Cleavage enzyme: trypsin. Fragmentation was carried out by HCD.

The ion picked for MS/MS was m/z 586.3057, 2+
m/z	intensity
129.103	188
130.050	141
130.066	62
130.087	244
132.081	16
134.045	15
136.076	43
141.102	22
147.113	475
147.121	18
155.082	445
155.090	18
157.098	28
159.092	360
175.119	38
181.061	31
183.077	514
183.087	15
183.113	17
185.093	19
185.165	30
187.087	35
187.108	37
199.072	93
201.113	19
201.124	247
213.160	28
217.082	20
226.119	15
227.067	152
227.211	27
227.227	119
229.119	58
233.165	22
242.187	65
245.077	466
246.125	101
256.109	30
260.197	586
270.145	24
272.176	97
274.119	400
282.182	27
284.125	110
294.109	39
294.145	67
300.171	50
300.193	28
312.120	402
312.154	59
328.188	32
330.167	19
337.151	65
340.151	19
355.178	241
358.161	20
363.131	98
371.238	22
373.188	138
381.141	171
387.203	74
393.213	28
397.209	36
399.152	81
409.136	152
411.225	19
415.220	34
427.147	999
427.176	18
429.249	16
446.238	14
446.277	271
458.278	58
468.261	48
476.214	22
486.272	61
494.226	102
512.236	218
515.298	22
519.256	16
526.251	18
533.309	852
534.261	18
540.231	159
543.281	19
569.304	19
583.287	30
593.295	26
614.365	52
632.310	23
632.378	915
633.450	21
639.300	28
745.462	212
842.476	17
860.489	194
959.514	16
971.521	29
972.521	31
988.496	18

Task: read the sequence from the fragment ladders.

The precursor m/z of 586.3057 at charge 2+ translates to a neutral mass of 1170.597 Da.

The y ladder begins at 19.018 (water plus a proton) and is read from the C-terminus:
y1 147.113: +128.095 = K
y2 260.197: +113.084 = L/I
y3 446.277: +186.080 = W
y4 533.309: +87.032 = S
y5 632.378: +99.069 = V
y6 745.462: +113.084 = L/I
y7 860.489: +115.027 = D
Remaining mass between the last y ion and MH+: 311.12 = a gap, not read here

Stepping through the b ions from the N-terminus, beginning from a proton (1.007):
b? 183.077: +182.070 = a gap, not read here
b? 312.120: +129.043 = E
b? 427.147: +115.027 = D
b? 540.231: +113.084 = L/I
b? 639.300: +99.069 = V

Together the steps give [182.070 Da]EDLVSWLK, with each open stretch written as its mass. Mass does not tell L from I, so L stands for either.

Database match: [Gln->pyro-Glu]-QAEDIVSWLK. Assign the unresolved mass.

- [Gln->pyro-Glu]-QA: calculated 182.069, observed 182.070
Total: 1170.592 Da calculated, 1170.597 Da from the precursor.

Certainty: 0.99
Marked peaks:
129.10 → y1-H2O
130.09 → y1-NH3
147.11 → y1
155.08 → a2
159.09 → imm W
183.08 → b2
185.17 → int. IV-CO
187.11 → int. VS
201.12 → int. DI-CO
213.16 → int. IV
217.08 → int. ED-CO
227.07 → int. ED-H2O
229.12 → int. DI
242.19 → y2-H2O
245.08 → int. ED
246.13 → int. SW-CO
256.11 → int. SW-H2O
260.20 → y2
272.18 → int. WL-CO
274.12 → int. SW
282.18 → int. IVS-H2O
284.13 → a3
294.11 → b3-H2O
300.17 → int. WL
300.19 → int. IVS
312.12 → b3
328.19 → int. DIV
340.15 → int. EDI-H2O
355.18 → int. VSW-H2O
358.16 → int. EDI
373.19 → int. VSW
387.20 → int. SWL
399.15 → a4
409.14 → b4-H2O
415.22 → int. DIVS
427.15 → b4
429.25 → y3-NH3
446.28 → y3
486.27 → int. IVSW
512.24 → a5
515.30 → y4-H2O
533.31 → y4
540.23 → b5
614.37 → y5-H2O
632.38 → y5
639.30 → b6
745.46 → y6
842.48 → y7-H2O
860.49 → y7
971.52 → y8-H2O
972.52 → y8-H2O 13C